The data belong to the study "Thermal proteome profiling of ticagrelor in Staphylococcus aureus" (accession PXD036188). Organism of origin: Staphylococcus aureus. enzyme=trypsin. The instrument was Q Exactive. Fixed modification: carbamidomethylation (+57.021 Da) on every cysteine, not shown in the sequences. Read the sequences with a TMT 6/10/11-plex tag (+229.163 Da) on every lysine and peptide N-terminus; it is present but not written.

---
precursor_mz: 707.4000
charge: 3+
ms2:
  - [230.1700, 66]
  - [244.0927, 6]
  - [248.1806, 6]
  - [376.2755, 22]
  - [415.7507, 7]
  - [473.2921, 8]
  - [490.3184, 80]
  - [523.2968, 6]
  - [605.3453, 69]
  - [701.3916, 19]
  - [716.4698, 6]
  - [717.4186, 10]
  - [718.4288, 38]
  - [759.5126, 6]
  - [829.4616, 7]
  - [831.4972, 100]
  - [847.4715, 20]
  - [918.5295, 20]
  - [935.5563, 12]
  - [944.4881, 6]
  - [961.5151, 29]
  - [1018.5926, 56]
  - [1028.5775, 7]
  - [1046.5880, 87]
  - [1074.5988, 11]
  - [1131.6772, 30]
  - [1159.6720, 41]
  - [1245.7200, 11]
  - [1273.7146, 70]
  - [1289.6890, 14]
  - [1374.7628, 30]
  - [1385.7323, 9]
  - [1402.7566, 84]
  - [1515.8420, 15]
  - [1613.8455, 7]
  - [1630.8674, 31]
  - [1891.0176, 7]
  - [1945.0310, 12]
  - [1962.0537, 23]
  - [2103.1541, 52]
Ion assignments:
230.1700 cleaved tag
244.0927 int. NE
376.2755 y1
473.2921 y2-17
490.3184 y2
605.3453 y3
701.3916 precursor-18^3+
716.4698 b2
718.4288 y4
829.4616 y5-18
831.4972 b3
847.4715 y5
918.5295 b4
944.4881 y6-17
961.5151 y6
1018.5926 a5
1028.5775 b5-18
1046.5880 b5
1074.5988 y7
1131.6772 a6
1159.6720 b6
1245.7200 a7
1273.7146 b7
1289.6890 y9
1374.7628 a8
1385.7323 b8-17
1402.7566 b8
1515.8420 b9
1613.8455 b10-17
1630.8674 b10
Matches:
1) EKDSQLNEIDNK: 99%
Mods: only the fixed ones
Elemental formula: C82[13C]12H157N20[15N]3O31
Precursor error: +2.5 ppm
Bond coverage: 10 of 11
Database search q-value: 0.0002
Protein's organism: Staphylococcus aureus
Neutral mass: 2119.178 Da